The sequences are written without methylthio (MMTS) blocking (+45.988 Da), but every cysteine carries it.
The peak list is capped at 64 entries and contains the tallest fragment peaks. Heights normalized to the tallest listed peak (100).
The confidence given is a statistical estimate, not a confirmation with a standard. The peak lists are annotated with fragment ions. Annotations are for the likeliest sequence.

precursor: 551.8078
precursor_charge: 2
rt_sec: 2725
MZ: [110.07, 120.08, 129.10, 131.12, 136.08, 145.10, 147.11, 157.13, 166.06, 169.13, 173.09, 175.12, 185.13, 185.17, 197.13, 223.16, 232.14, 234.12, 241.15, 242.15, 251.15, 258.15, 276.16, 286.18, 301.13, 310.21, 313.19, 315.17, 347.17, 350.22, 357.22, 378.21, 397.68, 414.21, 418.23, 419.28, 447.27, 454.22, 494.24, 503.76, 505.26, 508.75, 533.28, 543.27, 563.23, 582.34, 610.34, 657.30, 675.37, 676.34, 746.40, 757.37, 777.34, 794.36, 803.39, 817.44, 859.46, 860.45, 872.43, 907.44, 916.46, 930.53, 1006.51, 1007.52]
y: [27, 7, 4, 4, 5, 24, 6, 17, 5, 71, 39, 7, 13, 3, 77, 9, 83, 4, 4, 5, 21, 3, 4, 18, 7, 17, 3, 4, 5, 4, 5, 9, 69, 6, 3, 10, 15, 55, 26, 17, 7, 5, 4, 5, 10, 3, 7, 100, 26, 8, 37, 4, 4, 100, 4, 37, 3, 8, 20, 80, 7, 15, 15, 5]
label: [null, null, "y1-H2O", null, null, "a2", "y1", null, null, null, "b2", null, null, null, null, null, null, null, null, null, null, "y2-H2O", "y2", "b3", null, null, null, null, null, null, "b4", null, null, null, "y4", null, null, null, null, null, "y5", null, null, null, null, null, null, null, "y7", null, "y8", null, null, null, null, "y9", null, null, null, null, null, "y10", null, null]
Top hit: TALAAGLSAAEK
Reliability: secure, 99%
Formula: C47H83N13O17
Calculated mass: 1101.6030 Da
Bonds covered: 8 of 11
Protein match: Coiled-coil domain-containing protein 93 (Ccdc93, Q5BJT7)
Position in protein: 225-236
Order not fixed by the main ion series: T1-A2, G6-L7

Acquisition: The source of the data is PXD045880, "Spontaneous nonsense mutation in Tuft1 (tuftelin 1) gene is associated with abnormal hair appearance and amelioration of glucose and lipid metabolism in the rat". Species of origin: Rattus norvegicus. The sample: strain: BXH6 recombinant inbred; material: liver; genotype: Tuft1 nonsense mutant. The sample was digested using trypsin. Peptides were fragmented with HCD and the spectra were recorded on Orbitrap Exploris 480.